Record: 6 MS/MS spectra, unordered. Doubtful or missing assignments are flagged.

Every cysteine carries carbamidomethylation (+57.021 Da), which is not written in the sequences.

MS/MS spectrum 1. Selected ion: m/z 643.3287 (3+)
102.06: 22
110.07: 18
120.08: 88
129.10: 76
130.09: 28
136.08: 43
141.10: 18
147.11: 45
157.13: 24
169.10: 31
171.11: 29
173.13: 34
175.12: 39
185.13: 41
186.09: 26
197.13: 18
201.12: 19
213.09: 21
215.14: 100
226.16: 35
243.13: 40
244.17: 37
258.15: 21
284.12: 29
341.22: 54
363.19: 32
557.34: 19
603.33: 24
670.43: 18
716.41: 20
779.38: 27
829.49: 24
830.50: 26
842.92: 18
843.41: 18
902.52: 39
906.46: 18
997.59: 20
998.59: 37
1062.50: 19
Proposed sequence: unidentified

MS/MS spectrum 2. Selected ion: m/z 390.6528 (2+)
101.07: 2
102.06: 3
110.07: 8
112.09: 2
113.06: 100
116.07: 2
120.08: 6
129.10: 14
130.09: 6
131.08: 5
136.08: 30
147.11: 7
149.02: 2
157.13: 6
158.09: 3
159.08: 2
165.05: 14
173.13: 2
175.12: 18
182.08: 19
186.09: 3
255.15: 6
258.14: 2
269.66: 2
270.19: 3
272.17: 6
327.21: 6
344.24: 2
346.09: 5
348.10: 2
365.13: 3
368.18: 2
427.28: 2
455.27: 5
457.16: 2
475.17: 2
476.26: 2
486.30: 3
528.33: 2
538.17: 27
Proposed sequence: unassigned

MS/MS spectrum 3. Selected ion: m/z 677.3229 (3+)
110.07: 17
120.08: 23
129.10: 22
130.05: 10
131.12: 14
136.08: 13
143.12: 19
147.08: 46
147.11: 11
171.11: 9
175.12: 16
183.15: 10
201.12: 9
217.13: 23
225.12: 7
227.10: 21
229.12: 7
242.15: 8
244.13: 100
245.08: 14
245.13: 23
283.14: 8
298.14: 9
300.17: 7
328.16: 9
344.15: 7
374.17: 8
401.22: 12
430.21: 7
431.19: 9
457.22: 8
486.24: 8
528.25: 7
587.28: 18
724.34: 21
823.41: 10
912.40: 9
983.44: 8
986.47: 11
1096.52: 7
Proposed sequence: none found

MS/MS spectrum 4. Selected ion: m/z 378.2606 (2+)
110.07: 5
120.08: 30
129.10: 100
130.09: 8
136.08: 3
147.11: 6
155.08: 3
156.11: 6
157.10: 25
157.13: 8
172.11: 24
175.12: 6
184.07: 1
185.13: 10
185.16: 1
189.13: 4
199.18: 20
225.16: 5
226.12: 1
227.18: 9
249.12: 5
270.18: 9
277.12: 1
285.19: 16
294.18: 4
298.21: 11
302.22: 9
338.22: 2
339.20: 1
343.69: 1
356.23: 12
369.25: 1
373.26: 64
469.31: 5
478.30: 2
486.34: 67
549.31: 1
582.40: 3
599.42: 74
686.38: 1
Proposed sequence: none found

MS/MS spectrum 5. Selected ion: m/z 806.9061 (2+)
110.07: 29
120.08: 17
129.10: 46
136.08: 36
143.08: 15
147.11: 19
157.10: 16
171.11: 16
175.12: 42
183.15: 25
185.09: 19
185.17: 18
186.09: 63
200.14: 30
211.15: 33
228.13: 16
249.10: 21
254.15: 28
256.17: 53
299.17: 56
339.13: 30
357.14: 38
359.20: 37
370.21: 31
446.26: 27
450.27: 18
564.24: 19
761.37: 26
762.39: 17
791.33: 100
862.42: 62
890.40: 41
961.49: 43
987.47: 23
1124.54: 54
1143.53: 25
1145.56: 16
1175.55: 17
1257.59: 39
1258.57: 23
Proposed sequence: not identified

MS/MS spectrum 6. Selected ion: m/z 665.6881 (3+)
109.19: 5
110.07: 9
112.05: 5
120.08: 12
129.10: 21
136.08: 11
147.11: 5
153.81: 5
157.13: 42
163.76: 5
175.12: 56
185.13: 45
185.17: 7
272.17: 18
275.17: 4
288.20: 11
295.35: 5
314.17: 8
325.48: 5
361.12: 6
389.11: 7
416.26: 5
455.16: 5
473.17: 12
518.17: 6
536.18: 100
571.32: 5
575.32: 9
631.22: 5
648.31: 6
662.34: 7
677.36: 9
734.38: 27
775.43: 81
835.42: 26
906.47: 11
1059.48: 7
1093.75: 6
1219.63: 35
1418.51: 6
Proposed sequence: unidentified

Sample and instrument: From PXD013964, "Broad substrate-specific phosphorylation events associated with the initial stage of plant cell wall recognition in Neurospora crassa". Sample organism: Neurospora crassa. Conditions of this sample: strain: FGSC 2489; genotype: wild type; medium: Vogel's salts, pre-grown on 2% sucrose; treatment: cellobiose; dose: 0.5%; time: 2 minute. Peptides were produced with trypsin as the protease. Note that the instrument was Q Exactive.